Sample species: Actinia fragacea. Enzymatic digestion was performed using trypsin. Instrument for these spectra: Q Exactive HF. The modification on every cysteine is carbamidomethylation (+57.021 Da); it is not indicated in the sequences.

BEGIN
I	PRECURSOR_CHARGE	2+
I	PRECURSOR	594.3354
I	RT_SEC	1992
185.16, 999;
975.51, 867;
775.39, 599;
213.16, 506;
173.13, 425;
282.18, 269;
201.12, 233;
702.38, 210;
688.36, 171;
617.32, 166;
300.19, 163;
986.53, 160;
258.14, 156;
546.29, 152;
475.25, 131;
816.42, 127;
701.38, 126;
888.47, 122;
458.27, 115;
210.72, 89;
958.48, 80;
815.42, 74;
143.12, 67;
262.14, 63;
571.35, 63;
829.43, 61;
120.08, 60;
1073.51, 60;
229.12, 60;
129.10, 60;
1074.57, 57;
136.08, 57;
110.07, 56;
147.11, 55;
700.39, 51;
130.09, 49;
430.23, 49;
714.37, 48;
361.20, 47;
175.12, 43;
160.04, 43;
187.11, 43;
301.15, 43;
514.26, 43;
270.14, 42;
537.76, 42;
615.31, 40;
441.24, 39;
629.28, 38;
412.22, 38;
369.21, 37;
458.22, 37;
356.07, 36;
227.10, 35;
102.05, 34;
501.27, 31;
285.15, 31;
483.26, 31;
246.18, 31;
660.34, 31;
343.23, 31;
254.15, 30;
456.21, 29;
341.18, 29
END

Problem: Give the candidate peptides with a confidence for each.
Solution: {"IVSISAAANVDK": 0.99}

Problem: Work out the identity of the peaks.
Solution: 129.10 = y1-H2O; 130.09 = y1-NH3; 147.11 = y1; 173.13 = internal SI-CO; 185.16 = a2; 187.11 = internal VS; 201.12 = internal SI; 213.16 = b2; 262.14 = y2; 282.18 = b3-H2O; 285.15 = internal ANV; 300.19 = b3; 301.15 = internal SAAA; 361.20 = y3; 458.22 = y4-NH3; 475.25 = y4; 546.29 = y5; 617.32 = y6; 688.36 = y7; 775.39 = y8; 888.47 = y9; 958.48 = y10-NH3; 975.51 = y10; 1074.57 = y11

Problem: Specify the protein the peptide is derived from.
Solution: Hemicentin-1-like (LOC116297261, A0A6P8I0R0, Actinia tenebrosa), residues 791 to 802.